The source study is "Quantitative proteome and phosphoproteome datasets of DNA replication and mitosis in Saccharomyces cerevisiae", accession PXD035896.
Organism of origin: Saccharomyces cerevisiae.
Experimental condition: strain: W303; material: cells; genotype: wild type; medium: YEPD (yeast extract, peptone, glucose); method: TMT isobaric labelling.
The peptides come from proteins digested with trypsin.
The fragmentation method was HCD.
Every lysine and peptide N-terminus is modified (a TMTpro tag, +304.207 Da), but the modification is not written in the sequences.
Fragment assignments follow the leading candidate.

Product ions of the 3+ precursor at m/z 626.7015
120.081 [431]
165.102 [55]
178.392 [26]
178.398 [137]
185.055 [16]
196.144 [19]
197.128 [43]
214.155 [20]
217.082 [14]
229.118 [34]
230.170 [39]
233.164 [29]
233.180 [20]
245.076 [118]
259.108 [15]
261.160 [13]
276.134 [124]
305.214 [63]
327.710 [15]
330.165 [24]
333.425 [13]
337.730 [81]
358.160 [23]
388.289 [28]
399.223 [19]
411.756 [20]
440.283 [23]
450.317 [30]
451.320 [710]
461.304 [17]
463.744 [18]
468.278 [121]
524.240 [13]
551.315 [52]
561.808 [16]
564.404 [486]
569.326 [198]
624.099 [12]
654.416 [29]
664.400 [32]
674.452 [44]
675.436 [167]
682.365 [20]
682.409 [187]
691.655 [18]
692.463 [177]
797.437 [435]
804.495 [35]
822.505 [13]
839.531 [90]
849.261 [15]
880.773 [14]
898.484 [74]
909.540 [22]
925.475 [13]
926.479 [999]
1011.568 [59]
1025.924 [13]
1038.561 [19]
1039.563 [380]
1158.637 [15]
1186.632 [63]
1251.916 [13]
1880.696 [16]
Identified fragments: 451.320 y1 +K; 564.404 y2 +L; 692.463 y3 +Q; 839.531 y4 +F; 468.278 b1 +Y; 569.326 b2 +T; 682.409 b3 +I; 797.437 b4 +D; 926.479 b5 +E; 1039.563 b6 +L; 1186.632 b7 +F; 674.452 y3-18; 675.436 y3-17; 822.505 y4-17; 411.756 y4-17(2+); 551.315 b2-18; 664.400 b3-18; 440.283 a1; 654.416 a3; 898.484 a5; 1011.568 a6; 1158.637 a7; 217.082 internal DE-28; 229.118 internal ID; 233.164 internal LF-28; 245.076 internal DE; 261.160 internal LF; 276.134 internal FQ; 330.165 internal TID; 358.160 internal IDE; 120.081 imm F; 305.214 tag ion
Candidate: YTIDELFQLK
Estimated probability: 99%
PTMs: only the fixed ones; Precursor mass error: +1.7 ppm; Explained intensity: 86%; Backbone bonds with an ion: 9 of 9; Taxon: Saccharomyces cerevisiae; Observed mass: 1877.083 Da